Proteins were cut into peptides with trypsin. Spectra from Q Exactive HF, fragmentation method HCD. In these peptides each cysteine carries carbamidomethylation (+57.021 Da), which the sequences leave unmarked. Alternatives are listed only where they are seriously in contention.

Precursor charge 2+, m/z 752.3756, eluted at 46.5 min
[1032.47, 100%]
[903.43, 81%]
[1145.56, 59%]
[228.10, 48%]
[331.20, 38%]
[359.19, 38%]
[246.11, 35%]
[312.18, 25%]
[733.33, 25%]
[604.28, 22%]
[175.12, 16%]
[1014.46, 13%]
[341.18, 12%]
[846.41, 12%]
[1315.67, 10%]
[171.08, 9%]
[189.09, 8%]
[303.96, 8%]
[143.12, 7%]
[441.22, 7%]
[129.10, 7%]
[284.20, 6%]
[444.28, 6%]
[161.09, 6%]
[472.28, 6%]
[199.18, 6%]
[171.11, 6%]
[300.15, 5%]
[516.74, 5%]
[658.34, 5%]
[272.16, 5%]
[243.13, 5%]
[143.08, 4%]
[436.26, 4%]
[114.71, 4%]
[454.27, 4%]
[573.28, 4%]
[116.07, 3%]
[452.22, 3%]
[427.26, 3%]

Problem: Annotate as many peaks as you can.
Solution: 143.12 = int GL-CO | 161.09 = a2 | 171.08 = b2-H2O | 171.11 = int GL | 175.12 = y1 | 189.09 = b2 | 228.10 = b3-H2O | 243.13 = int IE | 246.11 = b3 | 272.16 = int TGL | 284.20 = int GLI | 300.15 = int IEG | 312.18 = y2 | 331.20 = a4 | 341.18 = b4-H2O | 359.19 = b4 | 441.22 = y3 | 444.28 = a5 | 452.22 = y7 2+ | 454.27 = b5-H2O | 472.28 = b5 | 516.74 = y8 2+ | 573.28 = y9 2+ | 604.28 = y4 | 658.34 = b7 | 733.33 = y5 | 846.41 = y6 | 903.43 = y7 | 1014.46 = y8-H2O | 1032.47 = y8 | 1145.56 = y9 | 1315.67 = y11

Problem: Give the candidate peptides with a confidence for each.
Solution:
1) STGLIEGLEYEHR 99%

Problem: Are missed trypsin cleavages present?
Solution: No missed sites.

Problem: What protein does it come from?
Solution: Titin (Ttn, A2ASS6), residues 31782 to 31794.

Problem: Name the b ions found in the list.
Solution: b2, b3, b4, b5 and b7.

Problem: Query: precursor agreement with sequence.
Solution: The m/z should be 752.3755 in theory, so the error is +0.1 ppm.